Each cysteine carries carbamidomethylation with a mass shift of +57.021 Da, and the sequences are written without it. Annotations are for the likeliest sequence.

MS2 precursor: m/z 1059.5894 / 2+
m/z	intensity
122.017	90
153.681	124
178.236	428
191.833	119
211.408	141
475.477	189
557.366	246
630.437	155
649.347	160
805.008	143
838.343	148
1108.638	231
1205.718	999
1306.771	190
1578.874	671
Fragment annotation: 557.37 y_5 | 1108.64 y_10 | 1205.72 y_11 | 1306.77 y_12 | 1578.87 y_15 | 649.35 int(PPGFLH)
Possible identities:
  AIQNINGTTPPGFLHPLTVK (prob. 90%)
Modified residues: none
Formula: C97H156N26O27
Monoisotopic mass: 2117.1633 Da
Explained intensity: 62%
Backbone bonds with an ion: 5 of 19
Neutral mass: 2117.164 Da
Residues the ladder does not order: A1-I5, N6-T8, P11-H15, P16-K20

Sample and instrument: Organisms in this study: Spodoptera frugiperda and Trichoplusia ni. Experimental condition: strain: High Five; material: cells; extract: tryptic peptides, high pH reversed-phase prefractionated; method: MaxQuant Andromeda peak list, HCD FTMS. The proteins had been digested by trypsin. Multiply charged fragments may be listed at their singly charged m/z, since the data were charge-deconvoluted.